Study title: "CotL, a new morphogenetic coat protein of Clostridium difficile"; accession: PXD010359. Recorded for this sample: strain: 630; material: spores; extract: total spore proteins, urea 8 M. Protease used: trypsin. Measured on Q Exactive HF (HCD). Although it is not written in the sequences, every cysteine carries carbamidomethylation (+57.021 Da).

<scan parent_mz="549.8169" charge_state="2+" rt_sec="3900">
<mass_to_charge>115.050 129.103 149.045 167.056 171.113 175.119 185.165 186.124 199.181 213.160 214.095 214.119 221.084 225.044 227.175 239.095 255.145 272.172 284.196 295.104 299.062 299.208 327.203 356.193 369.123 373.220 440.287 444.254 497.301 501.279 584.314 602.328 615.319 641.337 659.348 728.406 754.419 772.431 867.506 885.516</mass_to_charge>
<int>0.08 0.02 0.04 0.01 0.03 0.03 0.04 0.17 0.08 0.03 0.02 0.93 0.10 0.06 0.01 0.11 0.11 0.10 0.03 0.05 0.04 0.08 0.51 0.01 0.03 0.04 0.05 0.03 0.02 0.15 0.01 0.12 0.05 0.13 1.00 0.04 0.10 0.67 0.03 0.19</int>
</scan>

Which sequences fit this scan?
[Carbamyl]-AVIIGTGATPR, 0.90

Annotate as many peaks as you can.
175.119 → y1
272.172 → y2
373.220 → y3
444.254 → y4
501.279 → y5
602.328 → y6
659.348 → y7
772.431 → y8
885.516 → y9
115.050 → b1
214.119 → b2
327.203 → b3
440.287 → b4
255.145 → y2-17
356.193 → y3-17
584.314 → y6-18
641.337 → y7-18
754.419 → y8-18
867.506 → y9-18
186.124 → a2
299.208 → a3
171.113 → internal-IG
185.165 → internal-VI-28
199.181 → internal-II-28
213.160 → internal-VI
227.175 → internal-II
284.196 → internal-IIG

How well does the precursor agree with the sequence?
Using the theoretical m/z of 549.8169, one obtains an error of -0.1 ppm.

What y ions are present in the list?
y1, y2, y3, y4, y5, y6, y7, y8 and y9.